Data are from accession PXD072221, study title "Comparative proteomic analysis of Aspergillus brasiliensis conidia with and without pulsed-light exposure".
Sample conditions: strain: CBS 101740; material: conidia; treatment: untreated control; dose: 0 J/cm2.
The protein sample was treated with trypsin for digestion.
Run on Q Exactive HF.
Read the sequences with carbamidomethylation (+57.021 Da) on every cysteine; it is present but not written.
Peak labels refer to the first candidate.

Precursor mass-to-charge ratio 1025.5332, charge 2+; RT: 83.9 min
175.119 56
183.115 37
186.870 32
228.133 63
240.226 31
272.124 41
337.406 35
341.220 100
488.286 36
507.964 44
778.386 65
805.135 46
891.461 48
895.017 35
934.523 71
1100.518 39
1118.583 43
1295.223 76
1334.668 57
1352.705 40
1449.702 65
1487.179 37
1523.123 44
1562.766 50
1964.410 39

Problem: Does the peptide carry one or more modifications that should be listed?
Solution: No.

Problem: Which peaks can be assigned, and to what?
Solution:
y(1)	175.119
y(6)	778.386
y(7)	891.461
y(10)	1118.583
y(12)	1334.668
y(13)	1449.702
y(14)	1562.766
b(2)	228.133
b(3)	341.220
b(4)	488.286

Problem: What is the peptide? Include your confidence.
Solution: NLLFLDSEGAVIEFAQQR (confidence 99%)

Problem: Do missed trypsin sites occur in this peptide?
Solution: None.

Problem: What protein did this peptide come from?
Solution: PCI domain-containing protein (ASPBRDRAFT_43474, A0A1L9UKM1), residues 214 to 231.

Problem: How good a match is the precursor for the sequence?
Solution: The calculated value is m/z 1025.5338, and the resulting error is -0.6 ppm.